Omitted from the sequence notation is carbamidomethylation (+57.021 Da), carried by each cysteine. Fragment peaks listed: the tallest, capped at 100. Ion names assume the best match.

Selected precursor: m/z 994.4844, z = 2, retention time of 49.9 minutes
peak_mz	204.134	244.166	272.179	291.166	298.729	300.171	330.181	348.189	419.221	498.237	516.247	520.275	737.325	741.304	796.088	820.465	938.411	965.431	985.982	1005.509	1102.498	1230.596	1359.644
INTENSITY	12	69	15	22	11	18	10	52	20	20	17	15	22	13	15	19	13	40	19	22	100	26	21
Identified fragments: {"y2": 204.134, "a2": 272.179, "y3": 291.166, "b2": 300.171, "y4-H2O": 330.181, "y4": 348.189, "y5": 419.221, "b4-H2O": 498.237, "b4": 516.247, "y6": 520.275, "y8": 737.325, "y10": 965.431, "prec-NH3^2": 985.982, "b8-H2O": 1005.509, "y11": 1102.498, "y12": 1230.596, "y13": 1359.644}
Leading candidate: IWDTIEKHDIGCTAGSGK 99%
Mods: only the fixed ones; Elemental formula: C85H134N24O29S; Error: +3.7 ppm; Explained intensity: 76%; Bonds covered: 12 of 17; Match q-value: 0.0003; Stretches of unproven order: I1-W2, D3-T4, D9-I10, G11-C12, G17-K18

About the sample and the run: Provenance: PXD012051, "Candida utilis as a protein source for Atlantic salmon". Sample origin: Salmo salar. Experimental condition: material: blood plasma. The protein sample was treated with trypsin for digestion. Measurements were performed with Q Exactive as the instrument.